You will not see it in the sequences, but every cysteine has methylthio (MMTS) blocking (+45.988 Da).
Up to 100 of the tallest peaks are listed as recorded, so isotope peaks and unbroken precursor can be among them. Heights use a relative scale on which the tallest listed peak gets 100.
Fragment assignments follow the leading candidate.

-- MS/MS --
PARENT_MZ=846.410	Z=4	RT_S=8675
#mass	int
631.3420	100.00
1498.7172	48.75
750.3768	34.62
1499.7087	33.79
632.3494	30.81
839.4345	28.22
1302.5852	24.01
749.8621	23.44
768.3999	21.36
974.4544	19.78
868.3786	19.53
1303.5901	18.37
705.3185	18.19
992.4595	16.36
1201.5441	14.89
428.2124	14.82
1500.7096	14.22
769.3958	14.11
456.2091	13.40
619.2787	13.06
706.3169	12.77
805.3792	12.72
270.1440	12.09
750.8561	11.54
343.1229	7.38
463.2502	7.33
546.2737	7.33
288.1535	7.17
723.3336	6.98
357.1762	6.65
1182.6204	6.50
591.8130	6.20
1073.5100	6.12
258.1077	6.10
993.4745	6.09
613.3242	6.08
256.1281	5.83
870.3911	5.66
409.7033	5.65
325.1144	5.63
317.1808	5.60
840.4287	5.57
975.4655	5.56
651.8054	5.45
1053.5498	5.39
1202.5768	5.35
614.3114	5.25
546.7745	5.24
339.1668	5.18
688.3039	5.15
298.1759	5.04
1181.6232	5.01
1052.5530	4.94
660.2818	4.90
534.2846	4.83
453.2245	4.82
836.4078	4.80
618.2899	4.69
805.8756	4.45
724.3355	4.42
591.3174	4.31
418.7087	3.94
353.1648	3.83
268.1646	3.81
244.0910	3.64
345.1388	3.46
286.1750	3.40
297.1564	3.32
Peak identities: 268.1646 int. SVV-H2O | 270.1440 int. PAT | 286.1750 int. SVV | 288.1535 int. SLS | 298.1759 int. PVT | 343.1229 b4-NH3 | 456.2091 b5-NH3 | 463.2502 y4 | 534.2846 y5 | 613.3242 y6-H2O | 614.3114 y6-NH3 | 618.2899 b6-H2O | 619.2787 b6-NH3 | 631.3420 y6 | 632.3494 y6 M+1 | 651.8054 y12²⁺ | 660.2818 int. PVTCNV | 705.3185 b7-H2O | 706.3169 b7-H2O M+1 | 723.3336 b7 | 724.3355 b7 M+1 | 749.8621 y14²⁺ | 750.3768 y7-H2O | 768.3999 y7 | 805.3792 y15-NH3²⁺ | 805.8756 y15-NH3²⁺ M+1 | 836.4078 b8 | 839.4345 y8 | 992.4595 b10-H2O | 1052.5530 y10 | 1053.5498 y10 M+1 | 1201.5441 y11 | 1302.5852 y12 | 1303.5901 y12 M+1 | 1498.7172 y14 | 1499.7087 y14 M+1 | 1500.7096 y14 M+2
Suggested sequence: QSSGLYSLSSVVSVTSSSQPVTCNVAHPATNTK (90%)
PTMs: only the fixed ones | Formula: C141H232N40O52S2 | Backbone bonds with an ion: 11 of 32 | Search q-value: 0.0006 | Order not shown by the fragments: Q1-S7, S9-Q19, P20-V21, N24-V25, T30-K33

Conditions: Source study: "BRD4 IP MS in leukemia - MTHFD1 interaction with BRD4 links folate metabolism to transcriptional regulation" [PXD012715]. This one is from Homo sapiens. Experimental condition: strain: MV4-11; material: nuclear extract of leukemia cells; treatment: anti-BRD4 pull-down; extract: BRD4 immunopurification, on-bead digest. Proteins were digested with trypsin. How were the spectra acquired? On Q Exactive, using HCD.